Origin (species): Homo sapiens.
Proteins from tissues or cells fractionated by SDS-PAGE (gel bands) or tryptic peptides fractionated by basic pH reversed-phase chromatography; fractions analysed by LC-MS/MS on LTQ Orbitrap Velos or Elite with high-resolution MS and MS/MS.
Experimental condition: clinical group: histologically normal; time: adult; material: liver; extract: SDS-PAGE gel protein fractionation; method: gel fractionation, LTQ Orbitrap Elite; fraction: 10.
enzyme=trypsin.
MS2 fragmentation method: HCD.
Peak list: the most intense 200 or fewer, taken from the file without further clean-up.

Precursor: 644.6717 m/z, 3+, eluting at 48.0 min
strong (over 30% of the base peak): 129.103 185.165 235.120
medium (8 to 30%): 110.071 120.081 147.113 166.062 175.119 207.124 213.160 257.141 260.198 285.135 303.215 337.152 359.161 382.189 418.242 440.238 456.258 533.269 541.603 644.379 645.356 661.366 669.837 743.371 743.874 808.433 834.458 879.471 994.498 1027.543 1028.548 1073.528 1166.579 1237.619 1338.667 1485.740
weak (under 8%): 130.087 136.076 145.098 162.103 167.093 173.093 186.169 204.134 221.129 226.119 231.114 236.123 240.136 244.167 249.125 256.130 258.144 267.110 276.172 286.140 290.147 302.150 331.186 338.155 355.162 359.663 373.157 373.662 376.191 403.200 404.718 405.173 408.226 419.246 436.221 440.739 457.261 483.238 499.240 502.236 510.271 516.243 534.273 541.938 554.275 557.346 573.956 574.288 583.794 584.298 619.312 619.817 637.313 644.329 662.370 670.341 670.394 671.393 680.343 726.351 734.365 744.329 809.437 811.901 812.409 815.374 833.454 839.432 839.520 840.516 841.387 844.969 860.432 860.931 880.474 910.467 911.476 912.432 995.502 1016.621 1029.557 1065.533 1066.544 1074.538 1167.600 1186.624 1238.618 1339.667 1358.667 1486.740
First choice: VIPHFTATADAFKDDRK - near certain, 99%
Precursor mass error: +1.6 ppm | Share of listed intensity explained: 48% | Backbone bonds with an ion: 15 of 16 | Protein match: Protein disulfide-isomerase A5 (PDIA5, Q14554) | Taxon: Homo sapiens | Measured neutral mass: 1930.993 Da
Fragment matches:
185.165,a2
129.103,y1-H2O
418.242,y3
533.269,y4
743.371,y13^2
110.071,immonium H
743.874,y13^2 13C
661.366,y5
120.081,immonium F
303.215,y2
147.113,y1
808.433,y6
994.498,y8
879.471,y7
669.837,y12^2
1338.667,y12
541.603,y14^3
382.189,internal PHF
440.238,y7^2
213.160,b2
1166.579,y10
1485.740,y13
1237.619,y11
1339.667,y12 13C
1065.533,y9
130.087,y1-NH3
404.718,y6^2
880.474,y7 13C
541.938,y14^3 13C
1486.740,y13 13C
811.901,y14^2
995.502,y8 13C
619.312,y11^2
440.739,y7^2 13C
1238.618,y11 13C
734.365,y13-H2O^2
670.341,y12^2 13C
583.794,y10^2
809.437,y6 13C
554.275,internal PHFTA
331.186,y5^2
662.370,y5 13C
584.298,y10^2 13C
1066.544,y9 13C
573.956,y15^3
419.246,y3 13C
812.409,y14^2 13C
186.169,a2 13C
516.243,y4-NH3
860.432,y15^2
534.273,y4 13C
619.817,y11^2 13C
483.238,internal PHFT